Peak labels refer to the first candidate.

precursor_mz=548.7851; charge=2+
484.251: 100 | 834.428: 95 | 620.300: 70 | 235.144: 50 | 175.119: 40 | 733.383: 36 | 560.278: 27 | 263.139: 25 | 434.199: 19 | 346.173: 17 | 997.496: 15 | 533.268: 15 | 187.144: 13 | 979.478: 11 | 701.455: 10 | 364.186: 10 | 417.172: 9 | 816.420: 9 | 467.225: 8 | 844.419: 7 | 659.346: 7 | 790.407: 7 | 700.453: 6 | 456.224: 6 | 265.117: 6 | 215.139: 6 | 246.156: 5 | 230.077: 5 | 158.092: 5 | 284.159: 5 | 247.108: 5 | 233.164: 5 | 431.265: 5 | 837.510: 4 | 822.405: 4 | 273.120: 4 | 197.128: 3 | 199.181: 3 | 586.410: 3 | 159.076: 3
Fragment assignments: 158.092 (y(1)-NH3); 175.119 (y(1)); 187.144 (int TL-CO); 197.128 (int TL-H2O); 215.139 (int TL); 235.144 (a(2)); 247.108 (int YT-H2O); 263.139 (b(2)); 265.117 (int YT); 273.120 (y(2)-NH3); 346.173 (b(3)-H2O); 364.186 (b(3)); 417.172 (y(4)-NH3); 434.199 (y(4)); 533.268 (y(5)); 620.300 (y(6)); 733.383 (y(7)); 816.420 (y(8)-H2O); 834.428 (y(8)); 979.478 (y(9)-H2O); 997.496 (y(9))
Putative peptide: VYTLSVSGDR
Assignment confidence: 0.99
Modifications: none
Mass error: -0.4 ppm
Intensity explained: 68%
Cleavages seen: 7 of 9
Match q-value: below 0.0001
Source protein: Mitotic checkpoint protein BUB3 (BUB3, O43684)
Protein positions: 140-149
Neutral mass: 1095.556 Da

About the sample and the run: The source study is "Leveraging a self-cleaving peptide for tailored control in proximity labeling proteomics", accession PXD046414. Species: Homo sapiens. Sample conditions: material: cells; extract: streptavidin pull-down of biotinylated proteins. Protein digestion was performed with trypsin. Measurements were performed with Q Exactive HF as the instrument. Where isotope peaks gave a fragment's charge, it was converted to its singly charged m/z.